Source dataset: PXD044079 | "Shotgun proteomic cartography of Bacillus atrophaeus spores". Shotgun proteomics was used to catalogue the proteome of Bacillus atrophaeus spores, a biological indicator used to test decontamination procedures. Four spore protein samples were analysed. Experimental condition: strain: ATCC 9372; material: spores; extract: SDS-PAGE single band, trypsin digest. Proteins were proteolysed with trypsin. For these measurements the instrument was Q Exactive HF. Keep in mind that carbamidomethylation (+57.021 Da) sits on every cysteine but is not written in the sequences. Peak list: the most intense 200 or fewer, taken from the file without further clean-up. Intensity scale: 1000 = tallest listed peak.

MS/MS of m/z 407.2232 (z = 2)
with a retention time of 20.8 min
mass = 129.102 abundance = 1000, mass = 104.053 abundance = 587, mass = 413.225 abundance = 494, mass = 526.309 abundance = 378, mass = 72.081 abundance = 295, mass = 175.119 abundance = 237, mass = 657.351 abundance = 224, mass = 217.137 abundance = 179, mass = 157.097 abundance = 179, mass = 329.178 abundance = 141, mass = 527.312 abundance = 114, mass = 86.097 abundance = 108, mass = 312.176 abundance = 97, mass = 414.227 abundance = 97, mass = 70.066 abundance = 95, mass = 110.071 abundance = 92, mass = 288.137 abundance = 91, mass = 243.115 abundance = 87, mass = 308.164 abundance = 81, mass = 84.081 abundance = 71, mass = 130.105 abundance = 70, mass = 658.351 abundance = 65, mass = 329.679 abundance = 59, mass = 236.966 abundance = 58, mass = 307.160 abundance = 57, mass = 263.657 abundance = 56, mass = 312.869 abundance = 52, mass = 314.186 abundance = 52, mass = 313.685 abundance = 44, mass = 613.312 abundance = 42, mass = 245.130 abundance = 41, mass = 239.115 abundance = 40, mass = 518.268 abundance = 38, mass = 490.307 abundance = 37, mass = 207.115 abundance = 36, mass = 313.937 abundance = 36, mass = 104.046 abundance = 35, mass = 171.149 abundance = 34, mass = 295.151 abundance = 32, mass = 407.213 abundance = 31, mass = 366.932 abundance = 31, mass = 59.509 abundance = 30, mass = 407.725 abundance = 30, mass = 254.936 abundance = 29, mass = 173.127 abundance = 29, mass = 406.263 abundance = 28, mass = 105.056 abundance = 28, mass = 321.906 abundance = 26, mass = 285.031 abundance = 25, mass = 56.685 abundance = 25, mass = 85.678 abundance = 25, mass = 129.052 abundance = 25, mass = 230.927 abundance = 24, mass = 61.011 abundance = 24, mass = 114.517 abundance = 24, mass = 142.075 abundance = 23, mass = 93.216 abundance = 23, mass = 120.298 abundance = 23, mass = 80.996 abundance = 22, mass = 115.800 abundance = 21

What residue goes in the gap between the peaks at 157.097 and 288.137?
Measured gap 131.040 versus residue mass 131.040: a match to methionine (M).

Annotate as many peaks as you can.
imm. V	72.081
imm. L/I	86.097
imm. M	104.053
imm. M+i	105.056
imm. H	110.071
a2	129.102
a2+i	130.105
b2	157.097
y1	175.119
int(ML-CO)	217.137
int(TH)	239.115
int(ML)	245.130
y4^2	263.657
b3	288.137
y2-NH3	295.151
y2	312.176
y5^2	329.178
y5^2+i	329.679
y3	413.225
y3+i	414.227
y4	526.309
y4+i	527.312
y5	657.351
y5+i	658.351

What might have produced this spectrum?
GVMLTHR
Confidence: 0.98

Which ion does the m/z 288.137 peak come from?
That peak, m/z 288.137, is b3: the first 3 residues (GVM), charge 1+.

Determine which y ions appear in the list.
y1, y2, y3, y4 and y5.